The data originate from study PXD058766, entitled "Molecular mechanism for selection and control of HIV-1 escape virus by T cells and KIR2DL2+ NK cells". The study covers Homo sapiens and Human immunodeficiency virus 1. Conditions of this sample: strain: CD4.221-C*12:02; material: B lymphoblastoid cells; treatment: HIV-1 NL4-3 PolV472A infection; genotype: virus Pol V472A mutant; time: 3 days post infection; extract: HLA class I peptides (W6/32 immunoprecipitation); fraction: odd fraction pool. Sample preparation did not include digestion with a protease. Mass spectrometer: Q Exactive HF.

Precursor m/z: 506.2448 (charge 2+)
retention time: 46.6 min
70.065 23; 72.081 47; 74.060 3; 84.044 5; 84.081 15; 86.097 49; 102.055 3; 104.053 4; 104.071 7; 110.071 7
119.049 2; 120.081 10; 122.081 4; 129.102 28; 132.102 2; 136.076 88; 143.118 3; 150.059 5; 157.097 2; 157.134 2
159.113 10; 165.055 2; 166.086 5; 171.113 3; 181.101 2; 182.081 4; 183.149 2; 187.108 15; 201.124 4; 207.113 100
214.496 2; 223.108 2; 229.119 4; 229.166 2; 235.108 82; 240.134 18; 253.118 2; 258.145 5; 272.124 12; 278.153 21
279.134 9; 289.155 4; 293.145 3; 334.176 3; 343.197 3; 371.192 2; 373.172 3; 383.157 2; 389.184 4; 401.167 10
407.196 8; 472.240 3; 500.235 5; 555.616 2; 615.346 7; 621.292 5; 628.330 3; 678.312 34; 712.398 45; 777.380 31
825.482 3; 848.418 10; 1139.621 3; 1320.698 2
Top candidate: YAVGDVEKM, 0.99
Modified residues: none
Formula: C44H70N10O15S
Precursor error: +0.8 ppm
Bonds covered: 7 of 8
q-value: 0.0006
Observed mass: 1010.475 Da
Fragment annotation: y_1 150.06, y_2 278.15, y_3 407.20, y_5 621.29, y_6 678.31, y_7 777.38, y_8 848.42, b_2 235.11, b_3 334.18, y_3-H2O 389.18, a_2 207.11, internal VG-CO 129.10, internal AV-CO 143.12, internal VG 157.10, internal AV 171.11, internal VE-CO 201.12, internal VE 229.12, internal EK-H2O 240.13, internal EK 258.15, internal VGD 272.12, internal VGDV 371.19, internal GDVE 401.17, internal DVEK 472.24, imm V 72.08, imm E-H2O 84.04, imm K-NH3 84.08, imm E 102.06, imm M 104.05, imm Y 136.08